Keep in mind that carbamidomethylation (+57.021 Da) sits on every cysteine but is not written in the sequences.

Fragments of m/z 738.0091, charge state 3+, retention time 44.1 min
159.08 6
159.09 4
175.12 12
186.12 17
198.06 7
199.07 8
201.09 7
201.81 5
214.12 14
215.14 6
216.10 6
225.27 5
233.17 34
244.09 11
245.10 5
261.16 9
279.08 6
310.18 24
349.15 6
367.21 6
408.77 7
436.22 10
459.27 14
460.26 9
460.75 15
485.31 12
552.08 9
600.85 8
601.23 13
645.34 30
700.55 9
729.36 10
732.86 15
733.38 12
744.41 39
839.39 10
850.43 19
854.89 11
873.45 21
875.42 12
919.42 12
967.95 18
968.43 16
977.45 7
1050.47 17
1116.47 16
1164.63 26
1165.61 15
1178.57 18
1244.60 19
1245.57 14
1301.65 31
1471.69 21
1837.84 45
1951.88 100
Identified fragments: y1+ 175.12 | a2+ 233.17 | DGA internal 244.09 | b2+ 261.16 | y4+ 459.27 | y6+ 645.34 | y13++ 732.86 | y7+ 744.41 | y15++ 854.89 | y8+ 873.45 | y12+ 1301.65 | y18+ 1951.88
Leading candidate: LFDGAEDYGNEKEVGEGINR
Confidence: very strong, 99%
Other candidates: none close
Intensity explained: 38% | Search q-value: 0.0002 | From protein: D-xylose reductase [NAD(P)H] (GRE3, A0A1D8PNK3) | Residues the ladder does not order: L1-F2, D3-A5, E6-D7, G9-K12, G15-E16, G17-N19

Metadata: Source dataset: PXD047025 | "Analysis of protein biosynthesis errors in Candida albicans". Species: Candida albicans. Conditions of this sample: strain: T0; genotype: wild type; material: cells; medium: YPD; time: exponential phase (OD 1.0-1.5). Proteolysis: trypsin. Mass spectrometer: Q Exactive.